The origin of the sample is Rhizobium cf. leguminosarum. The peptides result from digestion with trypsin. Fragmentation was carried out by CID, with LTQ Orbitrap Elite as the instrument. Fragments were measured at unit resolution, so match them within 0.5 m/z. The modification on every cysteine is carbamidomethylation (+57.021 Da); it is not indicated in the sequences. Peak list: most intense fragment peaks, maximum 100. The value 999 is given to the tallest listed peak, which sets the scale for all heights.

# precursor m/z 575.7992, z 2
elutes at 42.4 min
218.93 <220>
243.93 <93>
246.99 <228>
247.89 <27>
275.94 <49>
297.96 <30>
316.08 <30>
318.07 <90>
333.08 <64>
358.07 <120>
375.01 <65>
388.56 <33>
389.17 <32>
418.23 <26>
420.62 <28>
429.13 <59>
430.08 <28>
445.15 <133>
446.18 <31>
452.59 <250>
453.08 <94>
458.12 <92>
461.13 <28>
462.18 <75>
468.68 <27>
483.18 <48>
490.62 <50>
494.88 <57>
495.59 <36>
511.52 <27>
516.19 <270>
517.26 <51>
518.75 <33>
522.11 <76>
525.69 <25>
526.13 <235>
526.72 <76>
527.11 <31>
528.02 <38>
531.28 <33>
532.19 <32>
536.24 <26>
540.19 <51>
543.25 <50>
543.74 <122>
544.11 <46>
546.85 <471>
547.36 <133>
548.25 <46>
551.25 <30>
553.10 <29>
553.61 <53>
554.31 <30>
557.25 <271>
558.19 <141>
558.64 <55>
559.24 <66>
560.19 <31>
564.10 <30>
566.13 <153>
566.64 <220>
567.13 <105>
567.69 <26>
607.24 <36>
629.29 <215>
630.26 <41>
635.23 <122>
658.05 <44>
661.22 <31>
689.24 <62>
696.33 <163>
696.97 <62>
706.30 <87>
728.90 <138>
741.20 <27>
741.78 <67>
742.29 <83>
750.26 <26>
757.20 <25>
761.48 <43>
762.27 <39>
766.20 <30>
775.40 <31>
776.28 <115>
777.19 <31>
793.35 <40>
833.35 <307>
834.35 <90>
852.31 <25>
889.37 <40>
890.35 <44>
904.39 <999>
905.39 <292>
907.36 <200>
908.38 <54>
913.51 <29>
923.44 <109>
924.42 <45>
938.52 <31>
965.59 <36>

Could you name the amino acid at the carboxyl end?
Residue: lysine (K).

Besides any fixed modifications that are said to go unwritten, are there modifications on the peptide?
Yes. To report: oxidation on M5.

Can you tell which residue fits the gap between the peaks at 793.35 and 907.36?
For a gap of 114.01, the match is asparagine (N), with residue mass 114.04.

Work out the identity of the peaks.
358.07 y3 +NPK | 445.15 y4 +S | 516.19 y5 +A | 629.29 y6 +I | 776.28 y7 +M(+15.99) | 833.35 y8 +G | 904.39 y9 +A | 452.59 y9^2 | 526.13 y10^2 +F | 246.99 b2 +VF | 318.07 b3 +A | 522.11 b5 +GM(+15.99) | 635.23 b6 +I | 706.30 b7 +A | 793.35 b8 +S | 907.36 b9 +N | 889.37 b9-H2O | 890.35 b9-NH3 | 566.64 precursor-H2O^2 | 446.18 y4+i | 517.26 y5+i | 630.26 y6+i | 777.19 y7+i | 834.35 y8+i | 905.39 y9+i | 908.38 b9+i

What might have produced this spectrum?
VFAGM(+15.99)IASNPK
Est. probability: 0.99

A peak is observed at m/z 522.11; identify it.
The peak at m/z 522.11 is b5: the first 5 residues (VFAGM), charge 1+.

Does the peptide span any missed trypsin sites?
No.

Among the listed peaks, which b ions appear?
b2, b3, b5, b6, b7, b8 and b9.